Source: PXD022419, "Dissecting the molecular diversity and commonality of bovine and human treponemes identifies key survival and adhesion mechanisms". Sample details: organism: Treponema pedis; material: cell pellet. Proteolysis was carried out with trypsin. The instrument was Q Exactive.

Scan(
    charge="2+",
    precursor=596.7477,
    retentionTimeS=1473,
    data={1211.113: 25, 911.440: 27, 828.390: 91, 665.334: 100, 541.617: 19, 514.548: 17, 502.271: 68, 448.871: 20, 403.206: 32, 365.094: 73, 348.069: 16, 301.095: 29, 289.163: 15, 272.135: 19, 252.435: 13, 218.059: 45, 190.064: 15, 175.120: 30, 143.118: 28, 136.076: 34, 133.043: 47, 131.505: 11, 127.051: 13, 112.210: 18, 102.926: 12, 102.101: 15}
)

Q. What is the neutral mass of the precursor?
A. Result 1191.481 Da; calc: (m/z − 1.00728) × 2.

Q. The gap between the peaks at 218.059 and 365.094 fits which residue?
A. A difference of 147.035 is observed; it matches methionine (M) with oxidation, residue mass 147.035.

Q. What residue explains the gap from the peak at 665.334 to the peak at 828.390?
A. Here the gap is 163.056, a match for tyrosine (Y) with its residue mass of 163.063.

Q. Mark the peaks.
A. y1 +R (175.120), y2 +N (289.163), y3 +N (403.206), y4 +V (502.271), y5 +Y (665.334), y6 +Y (828.390), b2 +C[Carbamidomethyl]G (218.059), b3 +M[Oxidation] (365.094), y2-NH3 (272.135), y7-CH4SO (911.440), b3-CH4SO (301.095), a1 (133.043), a2 (190.064), immonium Y (136.076)

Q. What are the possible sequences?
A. C[Carbamidomethyl]GM[Oxidation]YYVNNR
Assignment confidence: 0.99